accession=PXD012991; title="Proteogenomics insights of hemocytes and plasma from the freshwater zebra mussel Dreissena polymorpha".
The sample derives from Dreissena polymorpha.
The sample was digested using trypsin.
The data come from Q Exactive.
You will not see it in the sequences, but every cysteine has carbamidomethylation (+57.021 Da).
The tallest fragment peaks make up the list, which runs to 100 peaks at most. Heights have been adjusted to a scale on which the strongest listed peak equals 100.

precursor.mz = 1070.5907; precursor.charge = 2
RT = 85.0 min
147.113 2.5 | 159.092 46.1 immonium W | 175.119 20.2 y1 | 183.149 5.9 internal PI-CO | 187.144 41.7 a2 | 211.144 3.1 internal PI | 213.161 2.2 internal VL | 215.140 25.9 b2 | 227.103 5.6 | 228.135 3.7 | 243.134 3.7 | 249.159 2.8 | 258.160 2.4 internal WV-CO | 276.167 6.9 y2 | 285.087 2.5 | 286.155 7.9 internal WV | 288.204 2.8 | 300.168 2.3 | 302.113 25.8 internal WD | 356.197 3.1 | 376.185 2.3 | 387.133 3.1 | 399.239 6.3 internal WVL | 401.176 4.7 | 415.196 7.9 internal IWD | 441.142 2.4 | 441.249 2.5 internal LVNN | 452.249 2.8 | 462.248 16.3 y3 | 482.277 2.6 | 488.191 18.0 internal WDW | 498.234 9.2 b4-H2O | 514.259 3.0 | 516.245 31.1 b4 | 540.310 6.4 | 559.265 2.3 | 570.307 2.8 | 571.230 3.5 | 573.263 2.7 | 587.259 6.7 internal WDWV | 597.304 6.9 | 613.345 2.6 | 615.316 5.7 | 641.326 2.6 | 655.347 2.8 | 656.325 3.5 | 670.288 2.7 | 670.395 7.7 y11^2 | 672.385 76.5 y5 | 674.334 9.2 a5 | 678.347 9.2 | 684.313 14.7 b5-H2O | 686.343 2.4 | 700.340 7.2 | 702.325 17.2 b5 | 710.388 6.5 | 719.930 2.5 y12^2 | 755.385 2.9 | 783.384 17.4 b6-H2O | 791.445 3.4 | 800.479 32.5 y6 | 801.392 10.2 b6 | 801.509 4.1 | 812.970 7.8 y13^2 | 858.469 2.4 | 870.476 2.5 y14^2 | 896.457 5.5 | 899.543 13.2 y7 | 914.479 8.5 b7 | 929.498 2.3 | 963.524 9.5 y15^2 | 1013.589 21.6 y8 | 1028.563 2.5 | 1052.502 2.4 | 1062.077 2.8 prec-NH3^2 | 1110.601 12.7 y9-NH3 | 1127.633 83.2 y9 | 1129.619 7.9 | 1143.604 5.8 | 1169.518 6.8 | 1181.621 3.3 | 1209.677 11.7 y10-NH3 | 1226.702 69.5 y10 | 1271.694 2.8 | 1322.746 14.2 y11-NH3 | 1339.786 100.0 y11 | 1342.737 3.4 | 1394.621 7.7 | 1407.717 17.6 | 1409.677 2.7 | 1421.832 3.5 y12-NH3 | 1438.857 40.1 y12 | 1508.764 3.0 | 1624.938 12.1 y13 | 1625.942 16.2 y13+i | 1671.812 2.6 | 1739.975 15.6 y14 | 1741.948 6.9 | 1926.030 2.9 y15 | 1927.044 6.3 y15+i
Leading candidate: TIWDWVLVNNVKPIWTR
Posterior probability: 99%
Share of listed intensity explained: 81%
Backbone bonds with an ion: 14 of 16
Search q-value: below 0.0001
From protein: Histidine kinase/HSP90-like ATPase domain-containing protein (DPMN_005153, A0A9D4MS56)
Location: 331-347
Protein's organism: Dreissena polymorpha
Measured neutral mass: 2139.167 Da
Order not fixed by the main ion series: T1-I2, P13-I14
Probably mixed in: AIISADDLAKDVAGAEALLER/2 at m/z 1071.08, with 858.469 is y8, 1143.604 is y11, 1271.694 is y12, 1342.737 is y13